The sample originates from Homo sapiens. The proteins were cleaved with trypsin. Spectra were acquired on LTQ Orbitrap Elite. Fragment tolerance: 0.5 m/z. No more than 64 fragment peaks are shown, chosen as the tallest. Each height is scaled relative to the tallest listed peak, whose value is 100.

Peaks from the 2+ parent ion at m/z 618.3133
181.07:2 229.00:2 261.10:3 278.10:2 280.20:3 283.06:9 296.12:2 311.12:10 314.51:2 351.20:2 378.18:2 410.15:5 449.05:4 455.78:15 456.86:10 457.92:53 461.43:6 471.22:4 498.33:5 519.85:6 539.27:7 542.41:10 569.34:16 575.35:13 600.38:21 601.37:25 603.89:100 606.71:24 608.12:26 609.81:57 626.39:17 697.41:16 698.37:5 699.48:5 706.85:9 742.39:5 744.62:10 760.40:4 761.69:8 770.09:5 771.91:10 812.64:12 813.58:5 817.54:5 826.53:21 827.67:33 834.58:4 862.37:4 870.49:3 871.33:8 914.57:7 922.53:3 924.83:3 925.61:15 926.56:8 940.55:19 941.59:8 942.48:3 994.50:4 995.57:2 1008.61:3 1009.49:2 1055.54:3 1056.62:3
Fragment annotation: y(1) +R[Label:13C(6)] 181.07, y(2) +V 280.20, y(3) +A 351.20, y(4) +M[Oxidation] 498.33, y(5) +A 569.34, y(6) +G 626.39, y(7) +A 697.41, y(8) +E 826.53, y(9) +V 925.61, b(2) +YF 311.12, b(3) +V 410.15, b(4) +E 539.27, a(2) 283.06, y(7)+i 698.37, y(9)+i 926.56
Best hit: YFVEAGAM[Oxidation]AVR[Label:13C(6)]
How sure: confident
Modifications: oxidation on M8 and a heavy SILAC label on R11 | Error: +0.7 ppm | Explained intensity: 20% | Measured neutral mass: 1234.612 Da | Residues whose order the peaks leave open: Y1-F2